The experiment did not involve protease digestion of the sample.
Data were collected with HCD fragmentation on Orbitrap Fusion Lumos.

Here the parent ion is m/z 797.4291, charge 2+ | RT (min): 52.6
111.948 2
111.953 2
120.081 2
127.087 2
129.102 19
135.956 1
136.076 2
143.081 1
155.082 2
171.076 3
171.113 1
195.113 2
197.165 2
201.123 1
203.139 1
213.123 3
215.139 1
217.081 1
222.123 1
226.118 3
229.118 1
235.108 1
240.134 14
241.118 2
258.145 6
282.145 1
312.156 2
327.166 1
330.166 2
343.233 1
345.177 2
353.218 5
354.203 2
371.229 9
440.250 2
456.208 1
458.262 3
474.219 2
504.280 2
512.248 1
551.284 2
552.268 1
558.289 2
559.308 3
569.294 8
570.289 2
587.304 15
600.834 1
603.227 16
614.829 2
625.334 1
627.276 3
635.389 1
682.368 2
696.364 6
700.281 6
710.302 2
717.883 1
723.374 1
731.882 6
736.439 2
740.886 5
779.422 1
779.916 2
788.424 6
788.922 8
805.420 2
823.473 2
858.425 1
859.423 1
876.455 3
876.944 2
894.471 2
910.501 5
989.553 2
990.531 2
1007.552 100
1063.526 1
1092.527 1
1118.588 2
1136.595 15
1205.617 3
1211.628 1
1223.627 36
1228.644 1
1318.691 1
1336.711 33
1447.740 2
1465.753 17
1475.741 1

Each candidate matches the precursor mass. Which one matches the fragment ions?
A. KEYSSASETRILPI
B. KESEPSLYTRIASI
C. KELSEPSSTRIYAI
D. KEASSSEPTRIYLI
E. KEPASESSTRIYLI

KELSEPSSTRIYAI, labeled C.

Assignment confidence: very high
Fragment ions: 136.076 [imm(Y)]; 201.123 [internal-LS]; 203.139 [y2]; 217.081 [internal-SE]; 235.108 [internal-YA]; 240.134 [b2-H2O]; 241.118 [b2-NH3]; 258.145 [b2]; 312.156 [internal-ELS-H2O]; 330.166 [internal-ELS]; 343.233 [a3]; 353.218 [b3-H2O]; 354.203 [b3-NH3]; 371.229 [b3]; 440.250 [b4-H2O]; 458.262 [b4]; 504.280 [y9^2]; 558.289 [b10^2]; 559.308 [a5]; 569.294 [b5-H2O]; 587.304 [b5]; 614.829 [b11^2]; 635.389 [y5]; 696.364 [b12^2]; 723.374 [b13-NH3^2]; 731.882 [b13^2]; 736.439 [y6]; 788.424 [precursor-H2O^2]; 788.922 [precursor-NH3^2]; 823.473 [y7]; 858.425 [b8]; 910.501 [y8]; 990.531 [y9-NH3]; 1007.552 [y9]; 1118.588 [y10-H2O]; 1136.595 [y10]; 1205.617 [y11-H2O]; 1211.628 [b11-NH3]; 1223.627 [y11]; 1228.644 [b11]; 1318.691 [y12-H2O]; 1336.711 [y12]; 1447.740 [y13-H2O]; 1465.753 [y13]